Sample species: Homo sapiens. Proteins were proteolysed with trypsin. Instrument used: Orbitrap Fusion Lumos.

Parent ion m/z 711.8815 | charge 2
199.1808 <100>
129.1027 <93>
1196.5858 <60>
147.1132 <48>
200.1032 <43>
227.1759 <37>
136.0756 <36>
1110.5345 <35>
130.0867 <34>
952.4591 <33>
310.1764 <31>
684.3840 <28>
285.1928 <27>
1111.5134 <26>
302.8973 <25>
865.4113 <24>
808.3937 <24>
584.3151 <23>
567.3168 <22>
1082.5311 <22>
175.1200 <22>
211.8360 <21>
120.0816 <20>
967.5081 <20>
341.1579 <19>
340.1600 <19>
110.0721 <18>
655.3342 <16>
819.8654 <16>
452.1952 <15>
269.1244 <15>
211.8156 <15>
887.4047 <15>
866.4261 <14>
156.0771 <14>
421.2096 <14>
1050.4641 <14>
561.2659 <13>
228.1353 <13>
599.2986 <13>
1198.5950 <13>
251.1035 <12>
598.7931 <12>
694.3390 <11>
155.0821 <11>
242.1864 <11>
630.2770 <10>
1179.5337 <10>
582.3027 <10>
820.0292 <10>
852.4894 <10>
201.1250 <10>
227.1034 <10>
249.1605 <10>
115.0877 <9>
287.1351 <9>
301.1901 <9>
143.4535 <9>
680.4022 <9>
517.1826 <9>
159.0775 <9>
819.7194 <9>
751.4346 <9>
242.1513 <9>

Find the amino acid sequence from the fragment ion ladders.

Converting the precursor at m/z 711.8815 (2+) to neutral mass gives 1421.748 Da.

From a start of water plus a proton (19.018), the y ions read from the C-terminal end:
y1 147.1132: +128.0954 = K
y2 310.1764: +163.0632 = Y
y4 567.3168: +257.1404 = possibly E + K, or R + T (order not shown)
y5 680.4022: +113.0854 = L/I
y6 751.4346: +71.0324 = A
y7 852.4894: +101.0548 = T
y8 967.5081: +115.0187 = D
y9 1082.5311: +115.0230 = D
y10 1196.5858: +114.0547 = N
Interval from the last y ion to the full peptide (MH+): 226.17 = tentatively L/I + L/I

That gives [226.17 Da]NDDTAL[257.1404 Da]YK; these steps do not settle the rest. I and L are not distinguished.

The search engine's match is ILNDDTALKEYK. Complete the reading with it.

226.17 = IL (calculated 226.168)
257.1404 = KE (calculated 257.138)
Peptide mass: 1421.740 Da (calculated).

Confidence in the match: 0.99
Peak identities: y1-H2O = 129.1027; y1-NH3 = 130.0867; Imm-Y = 136.0756; y1 = 147.1132; a2 = 199.1808; b2 = 227.1759; y2 = 310.1764; y3-H2O = 421.2096; y4 = 567.3168; y10^2 = 598.7931; y10^2 M+1 = 599.2986; y11^2 = 655.3342; y5 = 680.4022; y6 = 751.4346; y7 = 852.4894; y8 = 967.5081; y9 = 1082.5311; y10-NH3 = 1179.5337; y10 = 1196.5858